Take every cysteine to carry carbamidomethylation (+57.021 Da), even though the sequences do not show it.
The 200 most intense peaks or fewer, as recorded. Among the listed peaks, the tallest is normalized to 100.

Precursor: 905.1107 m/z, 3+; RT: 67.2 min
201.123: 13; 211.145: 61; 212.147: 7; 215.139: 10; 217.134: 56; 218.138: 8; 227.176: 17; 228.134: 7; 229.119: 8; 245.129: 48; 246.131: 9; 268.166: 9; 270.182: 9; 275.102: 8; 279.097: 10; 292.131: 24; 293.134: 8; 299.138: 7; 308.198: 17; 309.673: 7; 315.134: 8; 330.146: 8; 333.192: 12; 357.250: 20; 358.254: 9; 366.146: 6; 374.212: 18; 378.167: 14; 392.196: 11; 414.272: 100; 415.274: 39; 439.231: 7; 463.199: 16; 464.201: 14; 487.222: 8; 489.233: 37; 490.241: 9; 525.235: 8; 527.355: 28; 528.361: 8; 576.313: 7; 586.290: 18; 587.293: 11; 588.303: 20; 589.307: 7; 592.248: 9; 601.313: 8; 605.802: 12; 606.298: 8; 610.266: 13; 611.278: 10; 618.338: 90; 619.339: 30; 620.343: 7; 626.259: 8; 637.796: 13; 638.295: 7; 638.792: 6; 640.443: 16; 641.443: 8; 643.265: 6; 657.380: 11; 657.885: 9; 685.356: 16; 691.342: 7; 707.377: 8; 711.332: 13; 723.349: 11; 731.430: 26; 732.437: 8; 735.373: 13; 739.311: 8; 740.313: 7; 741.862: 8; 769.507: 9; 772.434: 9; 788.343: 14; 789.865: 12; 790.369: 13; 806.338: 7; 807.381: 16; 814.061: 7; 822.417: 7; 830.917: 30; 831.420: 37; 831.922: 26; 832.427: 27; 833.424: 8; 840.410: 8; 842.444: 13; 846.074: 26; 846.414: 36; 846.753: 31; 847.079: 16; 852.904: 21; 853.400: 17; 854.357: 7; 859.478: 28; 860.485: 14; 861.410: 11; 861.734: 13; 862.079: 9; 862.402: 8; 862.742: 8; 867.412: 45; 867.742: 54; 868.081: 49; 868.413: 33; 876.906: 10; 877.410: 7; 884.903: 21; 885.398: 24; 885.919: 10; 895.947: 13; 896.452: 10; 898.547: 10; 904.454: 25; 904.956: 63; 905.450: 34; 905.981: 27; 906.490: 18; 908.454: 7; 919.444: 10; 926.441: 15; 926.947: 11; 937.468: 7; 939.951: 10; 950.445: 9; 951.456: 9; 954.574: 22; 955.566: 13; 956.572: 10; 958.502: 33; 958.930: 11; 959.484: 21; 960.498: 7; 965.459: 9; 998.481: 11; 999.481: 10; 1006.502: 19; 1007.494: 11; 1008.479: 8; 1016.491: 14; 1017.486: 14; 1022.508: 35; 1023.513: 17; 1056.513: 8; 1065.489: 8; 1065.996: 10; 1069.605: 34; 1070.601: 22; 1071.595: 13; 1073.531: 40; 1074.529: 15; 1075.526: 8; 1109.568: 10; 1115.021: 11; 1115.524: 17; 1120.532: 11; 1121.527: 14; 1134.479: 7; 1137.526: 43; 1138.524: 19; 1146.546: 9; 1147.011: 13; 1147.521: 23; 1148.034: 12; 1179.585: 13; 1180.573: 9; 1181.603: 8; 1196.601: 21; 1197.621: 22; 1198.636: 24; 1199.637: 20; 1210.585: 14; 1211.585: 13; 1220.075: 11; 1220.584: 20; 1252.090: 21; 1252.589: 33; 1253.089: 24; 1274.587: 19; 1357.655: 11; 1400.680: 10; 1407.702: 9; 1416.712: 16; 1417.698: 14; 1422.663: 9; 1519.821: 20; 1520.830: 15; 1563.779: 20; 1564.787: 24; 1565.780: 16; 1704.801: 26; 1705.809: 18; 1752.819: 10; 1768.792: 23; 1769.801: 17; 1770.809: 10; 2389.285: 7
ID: IPPIYDVFPSYFHN[+0.9840]GEIM[+15.9949]TTAQR, probability 0.99
Modified residues: deamidation on N14 and oxidation on M18
Elemental formula: C125H181N29O37S
Monoisotopic mass: 2712.2894 Da
Precursor error: +7.7 ppm
Share of listed intensity explained: 28%
Bond coverage: 13 of 22
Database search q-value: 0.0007
Taxon: Galleria mellonella
Residues whose order the peaks leave open: D6-F8, P9-Y11, G15-I17, A21-R23
Fragment annotation: 374.212 (y3), 576.313 (y5), 723.349 (y6), 1022.508 (y9), 1137.526 (y10), 1274.587 (y11), 637.796 (y11++), 711.332 (y12++), 1768.792 (y15), 884.903 (y15++), 1065.489 (y18++), 1147.011 (y19++), 1252.090 (y21++), 867.412 (y22+++), 211.145 (b2), 308.198 (b3), 772.434 (y7-CH4SO), 958.502 (y9-CH4SO), 1073.531 (y10-CH4SO), 1210.585 (y11-CH4SO), 1357.655 (y12-CH4SO), 1704.801 (y15-CH4SO), 852.904 (y15-CH4SO++), 1115.021 (y19-CH4SO++), 212.147 (b2 isotope), 638.295 (y11++ isotope), 638.792 (y11++ 2nd isotope), 853.400 (y15-CH4SO++ isotope), 867.742 (y22+++ isotope), 868.081 (y22+++ 2nd isotope), 868.413 (y22+++ 3rd isotope), 885.398 (y15++ isotope), 1023.513 (y9 isotope), 1065.996 (y18++ isotope), 1074.529 (y10-CH4SO isotope), 1075.526 (y10-CH4SO 2nd isotope), 1115.524 (y19-CH4SO++ isotope), 1138.524 (y10 isotope), 1147.521 (y19++ isotope), 1211.585 (y11-CH4SO isotope), 1252.589 (y21++ isotope), 1253.089 (y21++ 2nd isotope), 1705.809 (y15-CH4SO isotope), 1769.801 (y15 isotope), 1770.809 (y15 2nd isotope)

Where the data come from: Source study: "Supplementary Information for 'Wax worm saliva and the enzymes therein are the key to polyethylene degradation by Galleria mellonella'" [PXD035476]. Sample organism: Galleria mellonella. Recorded for this sample: material: saliva; time: larva; medium: beeswax. The protein sample was treated with trypsin for digestion. Mass spectrometer used: Q Exactive HF.